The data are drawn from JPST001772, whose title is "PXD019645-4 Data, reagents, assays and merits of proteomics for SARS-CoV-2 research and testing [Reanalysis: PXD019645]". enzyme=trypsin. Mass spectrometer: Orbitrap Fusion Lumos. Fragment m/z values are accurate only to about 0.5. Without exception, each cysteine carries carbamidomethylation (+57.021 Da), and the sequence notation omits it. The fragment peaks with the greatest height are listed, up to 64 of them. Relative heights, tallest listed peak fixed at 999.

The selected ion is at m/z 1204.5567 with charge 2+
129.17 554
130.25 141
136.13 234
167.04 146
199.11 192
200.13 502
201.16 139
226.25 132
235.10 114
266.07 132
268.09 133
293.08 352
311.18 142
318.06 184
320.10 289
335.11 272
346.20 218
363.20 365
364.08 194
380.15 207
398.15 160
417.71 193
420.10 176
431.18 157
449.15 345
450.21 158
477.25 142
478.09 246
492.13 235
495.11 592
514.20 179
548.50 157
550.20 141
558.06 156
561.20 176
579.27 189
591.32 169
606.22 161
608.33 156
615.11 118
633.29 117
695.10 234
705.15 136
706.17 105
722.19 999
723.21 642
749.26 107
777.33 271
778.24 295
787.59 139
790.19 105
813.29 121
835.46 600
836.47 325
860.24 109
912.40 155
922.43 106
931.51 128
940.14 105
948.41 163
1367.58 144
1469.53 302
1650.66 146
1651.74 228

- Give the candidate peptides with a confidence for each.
  AKYESDM[Oxidation]VTGGYAALINLCCR (0.99)

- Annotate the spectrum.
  {"imm. Y": 136.13, "b2": 200.13, "y2-NH3": 318.06, "y2": 335.11, "b3-NH3": 346.20, "b3": 363.20, "y3-NH3": 478.09, "b4": 492.13, "y3": 495.11, "b5-H2O": 561.20, "b5": 579.27, "y4": 608.33, "y5": 722.19, "a7": 813.29, "y6": 835.46, "y6 isotope": 836.47, "a8": 912.40, "b8-H2O": 922.43, "y7-NH3": 931.51, "y7": 948.41, "y12": 1367.58}

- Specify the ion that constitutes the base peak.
  The ion y5 gives the peak at m/z 722.19; it corresponds to the last 5 residues (NLCCR), charge 1+.

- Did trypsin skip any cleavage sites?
  Missed cleavage count: 1; located after K2.